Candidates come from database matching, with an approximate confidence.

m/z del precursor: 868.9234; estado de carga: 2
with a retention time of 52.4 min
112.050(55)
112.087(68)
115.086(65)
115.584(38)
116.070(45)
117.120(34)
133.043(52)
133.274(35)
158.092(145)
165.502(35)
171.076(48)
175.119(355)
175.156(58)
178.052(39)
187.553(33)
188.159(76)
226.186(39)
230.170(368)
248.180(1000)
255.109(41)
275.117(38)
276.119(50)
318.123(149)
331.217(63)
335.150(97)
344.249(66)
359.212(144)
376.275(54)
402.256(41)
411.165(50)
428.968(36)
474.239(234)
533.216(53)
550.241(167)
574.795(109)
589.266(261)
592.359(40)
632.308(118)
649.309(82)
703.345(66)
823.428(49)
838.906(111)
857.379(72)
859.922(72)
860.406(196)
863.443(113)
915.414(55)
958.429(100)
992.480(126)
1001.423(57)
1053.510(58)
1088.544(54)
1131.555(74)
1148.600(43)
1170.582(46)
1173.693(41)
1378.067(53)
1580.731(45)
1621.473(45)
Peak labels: 175.12 -> y1, 335.15 -> y2, 550.24 -> y4, 649.31 -> y5, 863.44 -> y7, 992.48 -> y8, 574.80 -> y9 2+, 632.31 -> y10 2+, 359.21 -> b1, 474.24 -> b2, 589.27 -> b3, 1088.54 -> b7, 158.09 -> y1-NH3, 318.12 -> y2-NH3, 533.22 -> y4-NH3, 1131.56 -> y9-NH3, 857.38 -> b5-NH3, 958.43 -> b6-NH3, 1170.58 -> b8-NH3, 331.22 -> a1, 859.92 -> prec-H2O 2+, 860.41 -> prec-NH3 2+, 112.09 -> immonium R-NH3, 133.04 -> immonium C(cam), 230.17 -> tag ion
Peptide matches:
1. [TMT6plex]-EDDRETLVSQC[Carbamidomethyl]R (confidence 99%)
Elemental formula: C66[13C]4H118N21[15N]O27S
Calculated mass: 1735.8362 Da
Backbone bonds with an ion: 9 of 11
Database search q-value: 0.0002
Organism: Homo sapiens
Precursor neutral mass: 1735.832 Da

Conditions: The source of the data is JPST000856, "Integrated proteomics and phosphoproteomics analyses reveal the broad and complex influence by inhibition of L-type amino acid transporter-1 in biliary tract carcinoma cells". Species of origin: Homo sapiens. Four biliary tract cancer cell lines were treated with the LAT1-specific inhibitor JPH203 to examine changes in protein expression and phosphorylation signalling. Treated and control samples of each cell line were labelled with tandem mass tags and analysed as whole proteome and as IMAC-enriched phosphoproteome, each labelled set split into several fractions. Conditions of this sample: strain: KKU-213; material: biliary tract cancer cells; extract: whole proteome. Digest: trypsin. The instrument used was Q Exactive.